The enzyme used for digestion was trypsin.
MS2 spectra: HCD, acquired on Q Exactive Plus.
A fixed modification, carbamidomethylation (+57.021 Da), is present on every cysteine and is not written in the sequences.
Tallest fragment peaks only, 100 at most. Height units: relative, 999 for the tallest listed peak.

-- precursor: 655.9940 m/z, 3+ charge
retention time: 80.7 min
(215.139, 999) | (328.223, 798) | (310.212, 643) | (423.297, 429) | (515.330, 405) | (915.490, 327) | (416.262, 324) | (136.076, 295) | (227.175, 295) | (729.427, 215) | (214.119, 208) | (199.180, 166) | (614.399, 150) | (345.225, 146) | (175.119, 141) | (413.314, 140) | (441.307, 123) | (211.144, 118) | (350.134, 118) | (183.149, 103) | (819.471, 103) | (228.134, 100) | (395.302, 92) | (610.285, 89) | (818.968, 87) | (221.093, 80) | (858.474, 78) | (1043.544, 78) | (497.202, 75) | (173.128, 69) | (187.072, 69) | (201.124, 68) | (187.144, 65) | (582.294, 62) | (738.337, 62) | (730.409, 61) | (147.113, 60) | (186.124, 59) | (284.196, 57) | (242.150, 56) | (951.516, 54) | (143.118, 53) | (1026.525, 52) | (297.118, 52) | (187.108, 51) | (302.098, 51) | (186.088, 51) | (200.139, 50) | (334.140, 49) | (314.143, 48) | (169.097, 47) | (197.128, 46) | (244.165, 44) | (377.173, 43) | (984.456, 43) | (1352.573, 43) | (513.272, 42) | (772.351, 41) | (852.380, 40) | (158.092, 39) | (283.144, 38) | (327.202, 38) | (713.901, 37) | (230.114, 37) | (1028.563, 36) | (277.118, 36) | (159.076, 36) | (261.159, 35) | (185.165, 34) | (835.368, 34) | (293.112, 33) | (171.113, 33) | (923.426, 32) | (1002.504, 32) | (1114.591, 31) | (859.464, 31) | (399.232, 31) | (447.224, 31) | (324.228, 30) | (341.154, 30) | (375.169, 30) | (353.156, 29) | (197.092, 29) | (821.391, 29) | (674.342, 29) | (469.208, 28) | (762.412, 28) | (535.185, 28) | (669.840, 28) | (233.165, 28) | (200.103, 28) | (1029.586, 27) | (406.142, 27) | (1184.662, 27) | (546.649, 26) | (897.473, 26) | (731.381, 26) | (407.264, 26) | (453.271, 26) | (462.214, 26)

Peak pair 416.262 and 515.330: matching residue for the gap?
Between the peaks lies a gap of 99.068, matching valine (V), for which the residue mass is 99.068.

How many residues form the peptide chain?
It contains 18 residues.

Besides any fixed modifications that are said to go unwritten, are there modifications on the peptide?
No, nothing to report.

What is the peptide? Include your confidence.
- YGEFLQNAQGEDVVAGIR [very strong]

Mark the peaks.
136.076 imm. Y
158.092 y1-17
175.119 y1
221.093 b2
228.134 internal-VAG
242.150 internal-AGI
302.098 internal-GED
314.143 internal-QNA
327.202 internal-VVAG
334.140 internal-GEF
345.225 y3
350.134 b3
399.232 y4-17
416.262 y4
447.224 internal-GEFL
469.208 a4
497.202 b4
513.272 y10-18^2
515.330 y5
582.294 a5
610.285 b5
614.399 y6
669.840 y13-18^2
729.427 y7
835.368 b7-17
858.474 y8
897.473 y9-18
915.490 y9
923.426 b8
1026.525 y10-17
1043.544 y10
1114.591 y11
1352.573 b12

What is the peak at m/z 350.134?
Ion: b3. m/z: 350.134. Corresponds to the first 3 residues (YGE), charge 1+.

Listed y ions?
y1, y3, y4, y5, y6, y7, y8, y9, y10 and y11.

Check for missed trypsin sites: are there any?
Zero missed sites.

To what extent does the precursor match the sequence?
Calculated m/z 655.9937 implies an error of +0.5 ppm.